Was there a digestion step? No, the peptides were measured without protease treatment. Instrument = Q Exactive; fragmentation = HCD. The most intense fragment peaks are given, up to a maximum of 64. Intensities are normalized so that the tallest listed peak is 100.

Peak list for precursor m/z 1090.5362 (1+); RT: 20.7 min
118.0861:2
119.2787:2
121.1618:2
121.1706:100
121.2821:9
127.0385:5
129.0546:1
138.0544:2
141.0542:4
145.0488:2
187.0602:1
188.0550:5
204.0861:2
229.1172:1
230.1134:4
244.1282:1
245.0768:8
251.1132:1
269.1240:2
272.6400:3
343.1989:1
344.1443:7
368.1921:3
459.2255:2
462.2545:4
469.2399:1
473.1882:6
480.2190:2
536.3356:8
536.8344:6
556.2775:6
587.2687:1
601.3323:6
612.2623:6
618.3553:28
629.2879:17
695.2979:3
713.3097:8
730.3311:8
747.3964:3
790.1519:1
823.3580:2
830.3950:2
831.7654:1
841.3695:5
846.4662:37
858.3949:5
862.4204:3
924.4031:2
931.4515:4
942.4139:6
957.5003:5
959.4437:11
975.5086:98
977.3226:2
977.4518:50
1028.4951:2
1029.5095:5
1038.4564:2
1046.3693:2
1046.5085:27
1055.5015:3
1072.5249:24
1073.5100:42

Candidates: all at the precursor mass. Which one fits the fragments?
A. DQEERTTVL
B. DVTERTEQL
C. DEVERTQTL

C
Match counts for b and y ions: 2 for A, 2 for B and 12 for C.

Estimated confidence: near certain
Annotated peaks: 975.5086 y8; 1073.5100 precursor-NH3; 846.4662 y7; 618.3553 y5; 1072.5249 precursor-H2O; 629.2879 b5; 959.4437 b8; 730.3311 b6; 245.0768 b2; 713.3097 b6-NH3; 344.1443 b3; 612.2623 b5-NH3; 473.1882 b4; 942.4139 b8-NH3; 601.3323 y5-NH3; 957.5003 y8-H2O; 858.3949 b7; 841.3695 b7-NH3; 230.1134 int(TQ); 931.4515 a8; 462.2545 y4; 747.3964 y6; 830.3950 a7; 229.1172 int(EV); 343.1989 y3-H2O